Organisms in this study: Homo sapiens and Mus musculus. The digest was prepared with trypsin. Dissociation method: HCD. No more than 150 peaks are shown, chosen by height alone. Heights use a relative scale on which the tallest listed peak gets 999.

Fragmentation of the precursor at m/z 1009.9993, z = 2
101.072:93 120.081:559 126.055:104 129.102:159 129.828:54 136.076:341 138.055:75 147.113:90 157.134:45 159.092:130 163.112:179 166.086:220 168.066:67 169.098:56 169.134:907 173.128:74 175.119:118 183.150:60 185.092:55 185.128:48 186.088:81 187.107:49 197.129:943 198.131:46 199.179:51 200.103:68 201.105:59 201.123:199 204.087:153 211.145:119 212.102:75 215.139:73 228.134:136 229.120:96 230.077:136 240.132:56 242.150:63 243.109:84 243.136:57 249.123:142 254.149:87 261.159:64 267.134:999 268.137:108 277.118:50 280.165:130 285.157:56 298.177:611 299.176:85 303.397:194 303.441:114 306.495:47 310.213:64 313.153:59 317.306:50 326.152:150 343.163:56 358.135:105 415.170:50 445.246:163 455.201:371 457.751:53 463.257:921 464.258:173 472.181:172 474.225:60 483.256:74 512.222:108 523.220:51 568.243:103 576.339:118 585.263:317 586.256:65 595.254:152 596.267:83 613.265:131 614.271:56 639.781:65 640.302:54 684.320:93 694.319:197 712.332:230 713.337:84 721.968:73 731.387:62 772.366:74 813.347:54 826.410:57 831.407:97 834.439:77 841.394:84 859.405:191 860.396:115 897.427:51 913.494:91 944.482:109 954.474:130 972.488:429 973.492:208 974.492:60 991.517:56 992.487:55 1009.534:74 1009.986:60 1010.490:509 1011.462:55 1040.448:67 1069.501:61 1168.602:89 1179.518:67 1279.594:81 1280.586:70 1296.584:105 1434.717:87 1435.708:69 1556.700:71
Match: INDGGQPPMEGTVFLPVTF
Confidence in the match: probable, 90%
Molecular formula: C92H139N21O28S
Share of listed intensity explained: 34%
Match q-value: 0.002
Peptide ends: one end was not made by the enzyme
Stretches of unproven order: I1-N2, G4-Q6, P7-V13, P16-V17
Assignments: y2 (267.134); y4 (463.257); internal PVT (298.177); imm. F (120.081); b6 (585.263); y1 (166.086); y4 isotope (464.258); y4-H2O (445.246); internal PPM (326.152); y2-H2O (249.123); internal DGG (230.077); b2 (228.134); internal PPMEGT (613.265); internal PVT-H2O (280.165); y5 (576.339); y2 isotope (268.137); b13 (1296.584); internal DGGQ (358.135); imm. Q (101.072); internal GGQ (243.109); b12-H2O (1179.518); internal LPV (310.213); b3 (343.163); internal PPMEGT isotope (614.271)